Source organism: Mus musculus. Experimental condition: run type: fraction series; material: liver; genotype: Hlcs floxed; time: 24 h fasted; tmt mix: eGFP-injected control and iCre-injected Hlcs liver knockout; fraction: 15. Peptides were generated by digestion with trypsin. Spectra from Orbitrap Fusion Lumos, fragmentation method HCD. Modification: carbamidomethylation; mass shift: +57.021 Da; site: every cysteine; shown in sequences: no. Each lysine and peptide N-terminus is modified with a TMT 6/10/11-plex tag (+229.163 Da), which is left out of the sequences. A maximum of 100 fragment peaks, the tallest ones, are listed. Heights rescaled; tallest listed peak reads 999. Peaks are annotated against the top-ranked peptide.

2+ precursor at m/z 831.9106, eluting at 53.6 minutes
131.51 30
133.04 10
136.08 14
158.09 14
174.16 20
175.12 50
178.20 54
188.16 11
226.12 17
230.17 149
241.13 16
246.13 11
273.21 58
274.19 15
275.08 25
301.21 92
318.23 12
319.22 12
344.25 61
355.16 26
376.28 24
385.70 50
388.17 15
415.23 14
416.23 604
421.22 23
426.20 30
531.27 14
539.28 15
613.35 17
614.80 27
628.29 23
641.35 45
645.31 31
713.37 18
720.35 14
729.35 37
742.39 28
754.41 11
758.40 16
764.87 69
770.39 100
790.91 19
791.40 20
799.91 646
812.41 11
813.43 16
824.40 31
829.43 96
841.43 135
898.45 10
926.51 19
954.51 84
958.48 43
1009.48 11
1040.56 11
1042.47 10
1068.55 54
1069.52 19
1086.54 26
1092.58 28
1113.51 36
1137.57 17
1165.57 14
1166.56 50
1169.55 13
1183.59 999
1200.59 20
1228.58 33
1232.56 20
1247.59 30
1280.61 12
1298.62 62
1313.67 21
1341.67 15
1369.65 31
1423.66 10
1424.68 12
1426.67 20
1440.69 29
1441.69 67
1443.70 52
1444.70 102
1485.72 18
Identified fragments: y1 at 175.12, y10 at 1247.59, b1 at 301.21, b2 at 416.23, b4 at 641.35, b5 at 770.39, b6 at 841.43, b7 at 954.51, b8 at 1068.55, b9 at 1228.58, b10 at 1341.67, y1-NH3 at 158.09, y4-CH4SO at 531.27, y5-CH4SO at 645.31, y6-CH4SO at 758.40, y7-CH4SO at 829.43, y8-CH4SO at 958.48, y9-CH4SO at 1086.54, y10-CH4SO at 1183.59, y11-CH4SO at 1298.62, b6-NH3 at 824.40, a1 at 273.21, a4 at 613.35, a5 at 742.39, a6 at 813.43, a7 at 926.51, a8 at 1040.56, a9 at 1200.59, a10 at 1313.67, p-CH4SO++ at 799.91, int(PQE) at 355.16, int(INC) at 388.17, int(PQEA) at 426.20, int(PQEAI) at 539.28, immonium C(cam) at 133.04, whole tag at 230.17
Best hit: ADPQEAINCLM[Oxidation]R
How sure: high
Modifications: oxidation on M11
Precursor error: -0.1 ppm
Share of listed intensity explained: 75%
Backbone bonds with an ion: 10 of 11
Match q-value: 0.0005
Source protein: Alpha-soluble NSF attachment protein (Napa, Q9DB05)
Residues: 95-106
Organism: Mus musculus
Residues whose order the peaks leave open: P3-Q4